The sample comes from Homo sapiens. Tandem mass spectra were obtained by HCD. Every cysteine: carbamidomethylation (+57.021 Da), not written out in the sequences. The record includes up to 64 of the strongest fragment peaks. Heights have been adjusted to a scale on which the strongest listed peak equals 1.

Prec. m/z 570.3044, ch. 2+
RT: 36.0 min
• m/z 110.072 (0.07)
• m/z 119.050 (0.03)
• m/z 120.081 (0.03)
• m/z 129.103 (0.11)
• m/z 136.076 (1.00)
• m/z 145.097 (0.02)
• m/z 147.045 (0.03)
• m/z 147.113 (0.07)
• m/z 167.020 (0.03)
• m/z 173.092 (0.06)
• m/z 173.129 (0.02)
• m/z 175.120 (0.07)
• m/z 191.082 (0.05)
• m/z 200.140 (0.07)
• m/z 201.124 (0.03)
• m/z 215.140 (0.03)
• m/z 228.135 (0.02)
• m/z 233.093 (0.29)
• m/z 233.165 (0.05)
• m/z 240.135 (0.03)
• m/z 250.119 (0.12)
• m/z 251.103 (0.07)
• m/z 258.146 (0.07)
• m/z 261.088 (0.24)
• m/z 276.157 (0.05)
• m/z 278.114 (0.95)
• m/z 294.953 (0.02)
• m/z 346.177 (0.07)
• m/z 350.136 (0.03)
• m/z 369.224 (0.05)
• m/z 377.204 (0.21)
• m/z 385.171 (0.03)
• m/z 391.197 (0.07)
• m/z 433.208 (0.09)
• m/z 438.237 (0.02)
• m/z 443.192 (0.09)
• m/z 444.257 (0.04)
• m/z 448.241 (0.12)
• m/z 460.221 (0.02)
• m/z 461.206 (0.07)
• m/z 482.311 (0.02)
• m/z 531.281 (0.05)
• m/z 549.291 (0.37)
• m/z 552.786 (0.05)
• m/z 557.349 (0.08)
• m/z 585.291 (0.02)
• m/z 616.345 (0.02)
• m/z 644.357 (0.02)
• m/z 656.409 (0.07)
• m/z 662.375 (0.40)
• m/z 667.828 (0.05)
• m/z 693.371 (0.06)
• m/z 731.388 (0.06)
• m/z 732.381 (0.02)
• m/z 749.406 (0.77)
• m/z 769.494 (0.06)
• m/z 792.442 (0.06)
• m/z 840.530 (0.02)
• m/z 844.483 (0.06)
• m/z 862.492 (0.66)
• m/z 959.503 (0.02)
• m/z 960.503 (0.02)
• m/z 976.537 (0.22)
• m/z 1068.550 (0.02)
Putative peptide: YNLSITATEK (very high, 99%)
Modified residues: none
Molecular formula: C50H82N12O18
Mass error: +6.4 ppm
Taxon: Homo sapiens
Measured neutral mass: 1138.594 Da
Order not shown by the fragments: none
Matched peaks: 147.113 y1 +K | 276.157 y2 +E | 377.204 y3 +T | 448.241 y4 +A | 549.291 y5 +T | 662.375 y6 +I | 749.406 y7 +S | 862.492 y8 +L | 976.537 y9 +N | 278.114 b2 +YN | 391.197 b3 +L | 129.103 y1-18 | 258.146 y2-18 | 531.281 y5-18 | 644.357 y6-18 | 731.388 y7-18 | 732.381 y7-17 | 844.483 y8-18 | 959.503 y9-17 | 261.088 b2-17 | 460.221 b4-18 | 461.206 b4-17 | 250.119 a2 | 145.097 internal-TA-28 | 173.092 internal-TA | 173.129 internal-LS-28 | 200.140 internal-NL-28 | 201.124 internal-LS | 215.140 internal-IT | 228.135 internal-NL | 136.076 Imm-Y | 960.503 y9-17 13C